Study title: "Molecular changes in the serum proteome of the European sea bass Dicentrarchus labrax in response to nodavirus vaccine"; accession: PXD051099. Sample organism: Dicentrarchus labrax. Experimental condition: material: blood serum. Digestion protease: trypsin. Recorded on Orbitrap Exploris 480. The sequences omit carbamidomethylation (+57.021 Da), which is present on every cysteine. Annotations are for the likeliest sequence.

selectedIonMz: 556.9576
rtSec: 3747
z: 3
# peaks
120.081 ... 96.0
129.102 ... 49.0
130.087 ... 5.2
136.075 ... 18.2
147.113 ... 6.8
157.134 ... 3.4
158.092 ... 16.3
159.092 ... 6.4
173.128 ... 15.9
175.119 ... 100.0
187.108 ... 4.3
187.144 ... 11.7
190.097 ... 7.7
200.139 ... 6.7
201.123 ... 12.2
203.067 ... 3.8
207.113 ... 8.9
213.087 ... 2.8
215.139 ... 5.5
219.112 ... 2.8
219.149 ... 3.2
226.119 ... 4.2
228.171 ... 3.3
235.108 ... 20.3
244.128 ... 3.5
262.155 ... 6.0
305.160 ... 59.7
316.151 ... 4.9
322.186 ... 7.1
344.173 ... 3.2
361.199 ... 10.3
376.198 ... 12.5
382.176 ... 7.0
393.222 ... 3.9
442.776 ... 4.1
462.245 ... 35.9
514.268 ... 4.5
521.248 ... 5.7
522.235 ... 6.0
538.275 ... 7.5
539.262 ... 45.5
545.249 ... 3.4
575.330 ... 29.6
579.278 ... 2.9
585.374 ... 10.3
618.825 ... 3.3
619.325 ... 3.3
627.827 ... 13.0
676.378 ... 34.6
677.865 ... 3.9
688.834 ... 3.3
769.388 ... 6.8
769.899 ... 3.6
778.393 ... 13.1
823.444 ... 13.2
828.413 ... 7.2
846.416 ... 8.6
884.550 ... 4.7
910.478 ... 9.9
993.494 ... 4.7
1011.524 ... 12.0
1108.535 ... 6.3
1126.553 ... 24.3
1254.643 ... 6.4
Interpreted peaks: y1 at 175.119, y2 at 361.199, y3 at 462.245, y4 at 575.330, y5 at 676.378, y6 at 823.444, y7 at 910.478, y8 at 1011.524, y9 at 1126.553, y10 at 1254.643, y10++ at 627.827, y13++ at 778.393, b2 at 201.123, b3 at 316.151, b8 at 846.416, b9 at 993.494, y1-NH3 at 158.092, y2-NH3 at 344.173, y9-H2O at 1108.535, y10-H2O++ at 618.825, y13-H2O++ at 769.388, b8-H2O at 828.413, b10-NH3++ at 539.262, a2 at 173.128, internal TL-CO at 187.144, internal SD at 203.067, internal SF-CO at 207.113, internal TL at 215.139, internal VK at 228.171, internal SF at 235.108, internal KD at 244.128, imm(F) at 120.081, imm(W) at 159.092, y10-H2O++ isotope at 619.325
Possible peptides:
1) ISDVKDTSFTLTWR 0.99
Modified residues: none
Theoretical neutral mass: 1667.8519 Da
Mass error: -0.5 ppm
Explained intensity: 69%
Cleavages seen: 13 of 13
Protein's organism: Dicentrarchus labrax
Neutral mass: 1667.851 Da
Order not shown by the fragments: none